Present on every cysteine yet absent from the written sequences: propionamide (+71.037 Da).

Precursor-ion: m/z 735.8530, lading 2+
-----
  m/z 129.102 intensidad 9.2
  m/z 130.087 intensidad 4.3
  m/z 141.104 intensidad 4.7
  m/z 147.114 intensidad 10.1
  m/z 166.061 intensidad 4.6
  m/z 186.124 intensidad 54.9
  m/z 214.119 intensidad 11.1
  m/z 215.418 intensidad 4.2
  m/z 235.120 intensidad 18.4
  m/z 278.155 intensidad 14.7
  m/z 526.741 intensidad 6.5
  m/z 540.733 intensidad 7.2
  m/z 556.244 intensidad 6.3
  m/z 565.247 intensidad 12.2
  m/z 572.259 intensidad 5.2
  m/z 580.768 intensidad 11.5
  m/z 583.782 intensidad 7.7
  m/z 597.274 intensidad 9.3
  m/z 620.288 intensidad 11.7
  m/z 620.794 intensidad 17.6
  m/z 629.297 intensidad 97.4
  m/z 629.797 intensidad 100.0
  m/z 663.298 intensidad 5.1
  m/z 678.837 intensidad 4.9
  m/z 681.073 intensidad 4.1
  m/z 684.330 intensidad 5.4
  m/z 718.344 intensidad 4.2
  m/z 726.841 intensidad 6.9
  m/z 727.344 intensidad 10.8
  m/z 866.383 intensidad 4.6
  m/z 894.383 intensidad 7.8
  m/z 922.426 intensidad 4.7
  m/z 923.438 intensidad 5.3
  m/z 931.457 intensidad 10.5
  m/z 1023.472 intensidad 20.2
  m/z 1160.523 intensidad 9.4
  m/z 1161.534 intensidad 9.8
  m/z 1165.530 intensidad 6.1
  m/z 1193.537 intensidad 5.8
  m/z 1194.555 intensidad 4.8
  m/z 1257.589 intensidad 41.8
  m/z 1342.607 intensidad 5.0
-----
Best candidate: NVPHTGHEWLMK plus a sodium ion in place of a proton (+21.982 Da), site not determined (fairly high)
Neutral mass: 1469.691 Da
Annotation:
129.102: y1-H2O
130.087: y1-NH3
147.114: y1
186.124: a2
214.119: b2
235.120: int(PH)
278.155: y2
540.733: b9²⁺
572.259: y9-NH3²⁺
580.768: y9²⁺
597.274: b10²⁺
620.288: y10-H2O²⁺
620.794: y10-H2O²⁺ 13C
629.297: y10²⁺
629.797: y10²⁺ 13C
678.837: y11²⁺
726.841: prec-H2O²⁺
727.344: prec-NH3²⁺
894.383: b8
922.426: y7
1023.472: y8
1160.523: y9
1161.534: y9 13C
1193.537: b10
1257.589: y10

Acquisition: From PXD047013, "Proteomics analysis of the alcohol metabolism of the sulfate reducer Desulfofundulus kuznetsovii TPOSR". Sample origin: Desulfofundulus sp. TPOSR. The sample: strain: TPOSR (DSM 110707); genome: GCF_011393055.1; material: cells; treatment: lactate (20 mM) as electron donor; time: mid-exponential phase. Digestion enzyme: trypsin. Precursors were fragmented using HCD; instrument: Orbitrap Exploris 480.